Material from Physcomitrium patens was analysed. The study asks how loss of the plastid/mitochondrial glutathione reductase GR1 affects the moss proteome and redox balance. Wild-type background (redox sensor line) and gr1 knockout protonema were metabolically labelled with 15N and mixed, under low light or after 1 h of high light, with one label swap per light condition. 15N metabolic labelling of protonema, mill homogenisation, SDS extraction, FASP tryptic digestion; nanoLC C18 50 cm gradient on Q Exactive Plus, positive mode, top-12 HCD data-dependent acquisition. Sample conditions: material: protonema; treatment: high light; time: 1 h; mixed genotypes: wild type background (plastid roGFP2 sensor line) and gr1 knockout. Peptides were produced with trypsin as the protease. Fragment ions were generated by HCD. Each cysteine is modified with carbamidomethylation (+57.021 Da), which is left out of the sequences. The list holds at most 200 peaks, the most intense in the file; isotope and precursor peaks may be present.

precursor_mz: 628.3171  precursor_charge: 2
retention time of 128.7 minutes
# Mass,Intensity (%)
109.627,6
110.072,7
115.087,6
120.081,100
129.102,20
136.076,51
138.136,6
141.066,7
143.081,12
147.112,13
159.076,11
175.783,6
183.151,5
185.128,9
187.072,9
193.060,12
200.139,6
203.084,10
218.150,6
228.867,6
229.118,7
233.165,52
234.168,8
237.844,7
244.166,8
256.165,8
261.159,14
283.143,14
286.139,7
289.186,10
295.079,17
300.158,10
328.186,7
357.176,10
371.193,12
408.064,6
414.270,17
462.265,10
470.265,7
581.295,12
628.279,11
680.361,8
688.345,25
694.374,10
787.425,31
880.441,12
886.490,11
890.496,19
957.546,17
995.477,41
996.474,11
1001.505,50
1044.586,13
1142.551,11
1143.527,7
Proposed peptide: LFDGELYEAAK [firm, 99%]
Modifications: none | Formula: C58H86N12O19 | Mass error: +5.1 ppm | Matched intensity: 49% | Bond coverage: 8 of 10 | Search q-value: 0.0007 | Protein: Clathrin heavy chain (LOC112286521, A9T0L4)
Peak annotations: 120.081: imm. F; 129.102: y1-H2O; 136.076: imm. Y; 147.112: y1; 159.076: GE-CO internal; 187.072: GE internal; 200.139: y2-H2O; 218.150: y2; 233.165: a2; 234.168: a2 13C; 261.159: b2; 289.186: y3; 300.158: GEL internal; 581.295: y5; 694.374: y6; 880.441: y8; 995.477: y9; 996.474: y9 13C; 1142.551: y10
Probably co-isolated: AAIDVVCNPLGK, charge 2, m/z 628.84; its peaks: 143.081: b2; 256.165: b3; 371.193: b4; 414.270: y4; 688.345: y6; 1001.505: y9